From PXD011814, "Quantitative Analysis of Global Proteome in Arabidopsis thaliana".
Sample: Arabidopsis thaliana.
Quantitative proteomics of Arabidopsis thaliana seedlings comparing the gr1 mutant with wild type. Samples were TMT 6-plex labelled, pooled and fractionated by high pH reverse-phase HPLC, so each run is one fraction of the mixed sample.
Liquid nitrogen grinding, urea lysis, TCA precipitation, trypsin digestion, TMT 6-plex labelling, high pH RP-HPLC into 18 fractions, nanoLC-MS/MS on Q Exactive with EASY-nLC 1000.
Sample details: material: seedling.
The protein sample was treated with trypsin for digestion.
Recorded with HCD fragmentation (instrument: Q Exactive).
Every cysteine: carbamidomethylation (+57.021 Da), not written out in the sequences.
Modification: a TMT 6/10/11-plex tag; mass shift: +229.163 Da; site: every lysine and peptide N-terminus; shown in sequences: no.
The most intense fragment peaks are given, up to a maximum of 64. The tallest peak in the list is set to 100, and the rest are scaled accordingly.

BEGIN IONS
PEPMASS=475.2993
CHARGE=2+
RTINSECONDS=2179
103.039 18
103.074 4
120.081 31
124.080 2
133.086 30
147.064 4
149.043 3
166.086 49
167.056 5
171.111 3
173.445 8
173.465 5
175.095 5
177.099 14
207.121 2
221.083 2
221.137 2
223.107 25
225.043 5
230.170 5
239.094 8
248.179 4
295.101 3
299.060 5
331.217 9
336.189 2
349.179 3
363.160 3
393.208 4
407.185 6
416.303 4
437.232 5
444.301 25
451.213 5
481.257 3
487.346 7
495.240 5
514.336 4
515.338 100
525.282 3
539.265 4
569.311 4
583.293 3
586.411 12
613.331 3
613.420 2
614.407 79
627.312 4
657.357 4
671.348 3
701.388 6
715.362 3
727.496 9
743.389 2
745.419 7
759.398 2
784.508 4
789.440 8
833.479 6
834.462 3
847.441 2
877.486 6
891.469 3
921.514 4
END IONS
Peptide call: TLAVLGF, probability 95%
Elemental formula: C43[13C]4H77N8[15N]O11
Monoisotopic mass: 948.5847 Da
Precursor error: -0.7 ppm
Share of listed intensity explained: 59%
Cleavages seen: 6 of 6
Neutral mass: 948.584 Da
Labelled peaks: 515.338 is b3; 614.407 is b4; 166.086 is y1; 120.081 is immonium F; 223.107 is y2; 444.301 is b2; 586.411 is a4; 727.496 is b5; 331.217 is b1; 487.346 is a3; 230.170 is tag ion; 784.508 is b6; 416.303 is a2; 171.111 is internal-AV; 336.189 is y3